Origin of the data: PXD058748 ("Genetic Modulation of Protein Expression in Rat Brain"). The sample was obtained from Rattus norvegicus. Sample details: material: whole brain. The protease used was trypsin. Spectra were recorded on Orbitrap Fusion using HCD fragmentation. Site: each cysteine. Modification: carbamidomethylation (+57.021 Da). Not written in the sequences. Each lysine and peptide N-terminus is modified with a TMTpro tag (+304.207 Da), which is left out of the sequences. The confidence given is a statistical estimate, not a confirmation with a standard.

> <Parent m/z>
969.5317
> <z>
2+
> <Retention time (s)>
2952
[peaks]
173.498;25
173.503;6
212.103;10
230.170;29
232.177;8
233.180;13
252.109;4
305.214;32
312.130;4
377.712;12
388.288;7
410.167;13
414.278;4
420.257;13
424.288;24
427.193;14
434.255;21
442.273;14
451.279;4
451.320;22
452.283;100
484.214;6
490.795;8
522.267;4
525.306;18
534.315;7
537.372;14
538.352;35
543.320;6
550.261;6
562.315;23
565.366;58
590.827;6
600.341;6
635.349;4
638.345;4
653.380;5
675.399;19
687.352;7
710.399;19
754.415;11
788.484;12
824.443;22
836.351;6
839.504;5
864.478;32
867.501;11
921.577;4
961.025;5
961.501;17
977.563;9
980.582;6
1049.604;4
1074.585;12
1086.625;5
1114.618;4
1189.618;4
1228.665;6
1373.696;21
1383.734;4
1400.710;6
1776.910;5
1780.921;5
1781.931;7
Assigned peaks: y1 at 451.320, y2 at 538.352, y3 at 653.380, y4 at 710.399, y5 at 824.443, y6 at 961.501, y7 at 1074.585, y8 at 1189.618, y10 at 1373.696, y10++ at 687.352, b1 at 452.283, b2 at 565.366, b5 at 864.478, b6 at 977.563, b7 at 1114.618, b8 at 1228.665, b10 at 1400.710, a1 at 424.288, a2 at 537.372, a7 at 1086.625, parent-NH3++ at 961.025, HN internal at 252.109, PSDLH internal at 550.261, tag ion at 305.214
Proposed sequence: FLPSDLHNGDSK, 0.99
Modified residues: only the fixed ones | Elemental formula: C74[13C]14H138N18[15N]4O26 | Calculated monoisotopic mass: 1937.0504 Da | Matched intensity: 55% | Bonds covered: 10 of 11